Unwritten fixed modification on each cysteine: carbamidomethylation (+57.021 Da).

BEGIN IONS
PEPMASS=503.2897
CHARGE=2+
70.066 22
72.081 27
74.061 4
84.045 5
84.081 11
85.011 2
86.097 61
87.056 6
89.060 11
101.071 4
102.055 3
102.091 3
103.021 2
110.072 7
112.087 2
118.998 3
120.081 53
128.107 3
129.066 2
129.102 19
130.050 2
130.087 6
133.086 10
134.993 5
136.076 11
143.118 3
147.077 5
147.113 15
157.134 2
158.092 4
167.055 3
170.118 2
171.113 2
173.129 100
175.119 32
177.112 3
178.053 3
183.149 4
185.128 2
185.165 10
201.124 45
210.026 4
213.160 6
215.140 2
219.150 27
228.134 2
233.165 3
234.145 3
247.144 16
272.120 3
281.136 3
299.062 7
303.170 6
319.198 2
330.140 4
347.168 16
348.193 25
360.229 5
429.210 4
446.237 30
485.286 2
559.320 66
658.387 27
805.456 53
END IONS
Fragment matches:
72.081,imm. V
86.097,imm. L/I
112.087,imm. R-NH3
120.081,imm. F
158.092,y1-NH3
173.129,a2
175.119,y1
185.165,int. VI-CO
201.124,b2
213.160,int. VI
219.150,int. FV-CO
247.144,int. FV
330.140,y3-NH3
347.168,y3
348.193,b3
360.229,int. IFV
429.210,y4-NH3
446.237,y4
559.320,y5
658.387,y6
805.456,y7
Best hit: SIFVIVGDR
Conf.: 99%
Chemical formula: C46H76N12O13; Calculated mass: 1004.5655 Da; Intensity explained: 73%; Cleavages seen: 6 of 8; Protein match: RNA cytidine acetyltransferase (KRE33, P53914); Order not fixed by the main ion series: S1-I2, G7-D8

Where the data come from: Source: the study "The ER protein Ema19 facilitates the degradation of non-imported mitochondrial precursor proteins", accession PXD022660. The study covers Chlamydomonas reinhardtii and Saccharomyces cerevisiae. Experimental condition: material: cell lysate; medium: full medium with 2% glucose; extract: GFP-Trap co-immunoprecipitation, on-bead tryptic digest. Digestion protease: trypsin. Spectra were acquired on Q Exactive HF. The peak lists were processed by MaxQuant, which moves fragments of known charge to their 1+ m/z.